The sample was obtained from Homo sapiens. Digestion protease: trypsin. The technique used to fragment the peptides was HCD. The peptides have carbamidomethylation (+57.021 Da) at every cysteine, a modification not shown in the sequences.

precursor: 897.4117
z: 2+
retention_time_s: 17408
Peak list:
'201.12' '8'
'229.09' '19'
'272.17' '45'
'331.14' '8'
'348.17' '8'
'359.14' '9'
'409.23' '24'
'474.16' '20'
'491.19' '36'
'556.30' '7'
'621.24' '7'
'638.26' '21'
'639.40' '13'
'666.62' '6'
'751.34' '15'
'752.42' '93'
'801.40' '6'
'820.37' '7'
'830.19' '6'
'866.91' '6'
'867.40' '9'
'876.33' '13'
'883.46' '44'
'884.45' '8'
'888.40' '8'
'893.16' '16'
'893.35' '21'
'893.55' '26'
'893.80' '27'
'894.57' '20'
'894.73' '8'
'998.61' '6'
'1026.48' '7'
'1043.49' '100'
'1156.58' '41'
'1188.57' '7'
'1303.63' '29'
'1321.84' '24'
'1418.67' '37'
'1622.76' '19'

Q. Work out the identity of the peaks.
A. y2 at 272.17, y3 at 409.23, y4 at 556.30, y6 at 752.42, y7 at 883.46, y8 at 1043.49, y9 at 1156.58, y10 at 1303.63, y11 at 1418.67, y13 at 1622.76, b2 at 229.09, b4 at 491.19, b5 at 638.26, b6 at 751.34, y8-NH3 at 1026.48, b3-NH3 at 359.14, b4-NH3 at 474.16, b5-NH3 at 621.24, a3 at 348.17

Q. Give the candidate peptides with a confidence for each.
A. (+43.01)-QGFDFLCMPVFHPR (99%)

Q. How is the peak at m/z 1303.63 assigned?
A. m/z 1303.63, ion y10, the last 10 residues (FLCMPVFHPR), charge 1+.

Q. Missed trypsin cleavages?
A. No site was missed.

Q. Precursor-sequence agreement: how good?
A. Expected m/z 897.4162; deviation -5.0 ppm.